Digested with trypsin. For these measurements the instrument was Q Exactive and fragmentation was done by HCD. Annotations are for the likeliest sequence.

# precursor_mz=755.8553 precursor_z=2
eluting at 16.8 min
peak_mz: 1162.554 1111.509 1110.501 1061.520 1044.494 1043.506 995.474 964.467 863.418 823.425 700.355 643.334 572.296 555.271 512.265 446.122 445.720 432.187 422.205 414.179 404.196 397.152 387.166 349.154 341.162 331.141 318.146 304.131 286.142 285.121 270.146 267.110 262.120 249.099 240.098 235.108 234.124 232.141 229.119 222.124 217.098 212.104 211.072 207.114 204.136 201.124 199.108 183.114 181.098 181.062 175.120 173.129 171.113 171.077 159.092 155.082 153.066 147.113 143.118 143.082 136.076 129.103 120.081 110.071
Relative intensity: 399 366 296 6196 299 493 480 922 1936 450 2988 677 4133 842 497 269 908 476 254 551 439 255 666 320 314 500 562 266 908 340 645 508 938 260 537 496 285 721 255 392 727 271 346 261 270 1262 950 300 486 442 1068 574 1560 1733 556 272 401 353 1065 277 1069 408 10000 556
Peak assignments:
120.081	immonium F
1061.520	y10
572.296	y5
700.355	y7
863.418	y8
171.113	TP-CO internal
136.076	immonium Y
175.120	y1
199.108	TP internal
262.120	b3
964.467	y9
286.142	STP internal
555.271	y5-NH3
217.098	FS-H2O internal
232.141	y2
643.334	y6
159.092	immonium W
331.141	b4-H2O
235.108	FS internal
1043.506	y10-H2O
181.098	TP-H2O internal
432.187	b5-H2O
349.154	b4
341.162	PGW internal
1044.494	y10-NH3
234.124	a3
155.082	PG internal
207.114	FS-CO internal
Top candidate: GGFSTPTYGAPGWGR (99%)
Modified residues: none | Formula: C69H95N19O20 | Monoisotopic mass: 1509.7001 Da | Share of listed intensity explained: 69% | Bonds covered: 10 of 14 | Peptide ends: one end was not made by the enzyme | Order not shown by the fragments: G1-F3, P11-W13